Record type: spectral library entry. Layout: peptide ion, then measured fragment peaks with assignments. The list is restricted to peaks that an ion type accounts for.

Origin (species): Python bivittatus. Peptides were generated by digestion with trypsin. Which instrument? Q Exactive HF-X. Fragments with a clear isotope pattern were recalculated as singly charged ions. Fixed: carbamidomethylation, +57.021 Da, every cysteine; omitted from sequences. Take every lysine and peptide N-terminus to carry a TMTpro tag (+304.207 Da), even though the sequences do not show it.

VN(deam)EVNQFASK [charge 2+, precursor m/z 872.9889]
120.081 : 0.05 immonium F, 305.214 : 0.22 intact tag, 376.288 : 0.16 a1, 404.283 : 0.39 b1
451.320 : 0.24 y1, 519.310 : 0.48 b2, 538.352 : 0.25 y2, 609.389 : 0.20 y3
648.353 : 0.15 b3, 719.428 : 0.02 a4, 747.420 : 0.08 b4, 756.458 : 0.15 y4
861.464 : 0.08 b5, 863.985 : 0.03 p-H2O++, 867.490 : 0.02 y5-NH3, 884.516 : 0.06 y5
961.526 : 0.03 a6, 989.523 : 0.10 b6, 998.560 : 0.12 y6, 1097.628 : 0.07 y7
1108.600 : 0.04 a7, 1136.592 : 0.10 b7, 1207.634 : 0.11 b8, 1226.670 : 0.23 y8
1294.663 : 0.05 b9, 1324.675 : 0.03 y9-NH3, 1341.698 : 0.21 y9, 1744.974 : 1.00 p
Posterior probability: 99%